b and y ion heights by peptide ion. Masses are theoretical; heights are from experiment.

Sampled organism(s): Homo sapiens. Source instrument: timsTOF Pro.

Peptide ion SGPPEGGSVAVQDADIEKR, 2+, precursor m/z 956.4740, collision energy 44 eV
242.114	92	b3
303.214	36	y2
339.166	78	b4
432.257	29	y3
468.209	64	b5
525.230	45	b6
545.341	44	y4
582.252	27	b7
660.367	14	y5
669.284	29	b8
731.405	16	y6
768.352	81	b9
839.389	61	b10
846.432	82	y7
938.458	47	b11
974.490	38	y8
1066.516	30	b12
1073.559	48	y9
1144.596	57	y10
1181.543	31	b13
1243.664	35	y11
1252.580	34	b14
1330.696	100	y12
1367.607	13	b15
1387.718	14	y13
1670.834	13	y16

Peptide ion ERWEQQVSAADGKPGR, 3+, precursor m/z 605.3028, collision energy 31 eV
257.658	68	y5²⁺
286.151	46	b2
329.193	100	y3
350.690	47	y7²⁺
365.169	33	b5²⁺
386.209	67	y8²⁺
429.199	58	b6²⁺
429.725	34	y9²⁺
457.288	42	y4
472.230	16	b3
514.310	62	y5
522.249	42	b8²⁺
601.273	38	b4
629.337	63	y6
671.839	32	y13²⁺
700.374	85	y7
729.331	45	b5
771.411	28	y8
857.390	42	b6
858.443	90	y9
956.458	36	b7
957.511	25	y10
1114.528	37	b9

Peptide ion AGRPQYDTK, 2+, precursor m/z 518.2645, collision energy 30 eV
248.160	3	y2
285.167	17	b3
382.220	15	b4
510.278	46	b5
526.251	31	y4
654.309	10	y5
673.342	11	b6
751.362	28	y6
788.369	100	b7
889.416	13	b8
907.463	17	y7
964.485	9	y8

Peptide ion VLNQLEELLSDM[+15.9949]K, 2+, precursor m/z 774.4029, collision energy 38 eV
294.148	48	y2
327.203	20	b3
496.207	56	y4
568.345	41	b5
609.291	100	y5
697.388	30	b6
722.375	61	y6
826.430	28	b7
851.418	17	y7
939.515	8	b8
980.461	37	y8
1093.545	25	y9
1221.603	14	y10
1335.646	34	y11

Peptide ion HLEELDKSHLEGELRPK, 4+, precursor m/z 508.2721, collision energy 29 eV
244.166	34	y2
251.150	62	b2
350.211	53	y6²⁺
380.193	56	b3
400.267	29	y3
509.235	63	b4
513.351	100	y4
539.804	38	y9²⁺
545.270	56	b9²⁺
583.320	39	y10²⁺
601.812	38	b10²⁺
622.320	23	b5
642.393	23	y5
647.367	65	y11²⁺
666.333	33	b11²⁺
699.415	55	y6
704.881	43	y12²⁺
737.346	58	b6
761.423	8	y13²⁺
825.944	44	y14²⁺
828.457	75	y7
865.441	12	b7
941.541	32	y8
952.473	6	b8
1078.600	14	y9
1165.632	16	y10

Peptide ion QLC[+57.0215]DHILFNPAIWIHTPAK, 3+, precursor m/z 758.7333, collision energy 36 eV
315.203	40	y3
384.179	21	b6²⁺
402.181	22	b3
416.250	59	y4
440.721	44	b7²⁺
483.282	54	y8²⁺
514.255	44	b8²⁺
553.309	46	y5
567.327	72	y10²⁺
571.277	85	b9²⁺
619.803	55	b10²⁺
624.348	90	y11²⁺
654.266	43	b5
655.322	61	b11²⁺
666.393	65	y6
697.883	60	y12²⁺
711.864	19	b12²⁺
767.350	75	b6
852.473	100	y7
879.496	51	y15²⁺
880.435	79	b7
929.975	57	b15²⁺
965.557	44	y8
980.499	22	b16²⁺
1017.025	57	y17²⁺
1027.503	30	b8
1036.594	36	y9
1133.647	48	y10
1141.546	8	b9
1247.690	21	y11
1309.636	9	b11
1394.758	8	y12

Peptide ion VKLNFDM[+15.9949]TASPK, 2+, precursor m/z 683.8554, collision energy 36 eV
503.282	48	y5
602.366	46	b5
765.345	100	y7
912.413	88	y8
1026.456	52	y9
1036.513	44	b9
1139.540	74	y10

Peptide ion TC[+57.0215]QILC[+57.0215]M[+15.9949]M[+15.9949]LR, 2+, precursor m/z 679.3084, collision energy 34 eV
262.086	31	b2
390.144	100	b3
435.238	28	y3
503.228	35	b4
582.274	17	y4
616.312	62	b5
742.304	86	y5
776.343	53	b6
855.389	98	y6
968.473	50	y7
1070.414	19	b8
1096.531	52	y8

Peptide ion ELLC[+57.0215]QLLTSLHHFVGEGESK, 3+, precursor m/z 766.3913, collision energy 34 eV
234.145	38	y2
356.218	49	b3
420.209	32	y4
495.238	22	y9²⁺
516.249	30	b4
549.251	30	y5
563.767	56	y10²⁺
606.273	32	y6
620.309	40	y11²⁺
644.307	30	b5
663.826	68	y12²⁺
705.341	27	y7
714.349	100	y13²⁺
723.382	43	b12²⁺
757.391	23	b6
770.891	49	y14²⁺
796.916	40	b13²⁺
827.433	66	y15²⁺
852.410	33	y8
891.463	44	y16²⁺
971.478	96	y17²⁺
989.469	12	y9
1028.020	37	y18²⁺
1058.555	23	b9
1126.528	17	y10
1239.612	29	y11
1326.644	14	y12

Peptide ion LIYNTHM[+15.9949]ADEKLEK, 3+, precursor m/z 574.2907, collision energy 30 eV
227.175	51	b2
276.155	29	y2
381.206	6	y6²⁺
389.239	80	y3
390.239	30	b3
490.242	48	y8²⁺
517.334	26	y4
558.771	62	y9²⁺
609.295	53	y10²⁺
646.377	38	y5
666.317	44	y11²⁺
666.816	35	b11²⁺
747.848	100	y12²⁺
761.404	16	y6
804.390	41	y13²⁺
832.441	23	y7
979.477	26	y8
1116.535	6	y9
1331.626	32	y11

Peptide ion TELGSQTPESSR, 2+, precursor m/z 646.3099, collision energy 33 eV
231.098	27	b2
262.151	8	y2
344.182	16	b3
349.183	21	y3
401.203	13	b4
478.226	26	y4
575.278	100	y5
616.294	21	b6
676.326	31	y6
717.341	16	b7
804.385	33	y7
891.417	9	y8
948.438	55	y9
1061.522	10	y10

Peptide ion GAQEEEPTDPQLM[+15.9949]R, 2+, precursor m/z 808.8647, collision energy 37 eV
257.124	64	b3
322.154	46	y2
386.167	34	b4
435.238	37	y3
515.210	40	b5
644.252	49	b6
660.350	100	y5
741.305	19	b7
775.377	45	y6
842.353	5	b8
876.424	31	y7
957.380	19	b9
973.477	60	y8
1102.520	20	y9
1231.562	18	y10
1295.575	14	b12
1360.605	10	y11

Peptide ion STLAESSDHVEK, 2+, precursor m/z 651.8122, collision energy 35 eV
276.155	50	y2
302.171	98	b3
373.208	68	b4
375.224	52	y3
502.251	35	b5
512.283	78	y4
627.310	40	y5
714.342	53	y6
801.374	63	y7
928.401	36	b9
930.416	88	y8
1001.453	100	y9
1027.469	9	b10
1114.537	39	y10

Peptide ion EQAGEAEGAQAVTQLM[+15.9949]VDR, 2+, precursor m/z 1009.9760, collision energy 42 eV
258.108	74	b2
290.146	44	y2
329.146	47	b3
386.167	14	b4
389.214	70	y3
515.210	20	b5
536.250	39	y4
586.247	14	b6
649.334	49	y5
715.289	27	b7
772.311	15	b8
777.392	26	y6
843.348	24	b9
878.440	100	y7
971.406	26	b10
977.508	35	y8
1042.444	14	b11
1048.546	26	y9
1141.512	22	b12
1176.604	13	y10
1304.663	24	y12
1370.618	23	b14
1433.705	15	y13
1504.742	6	y14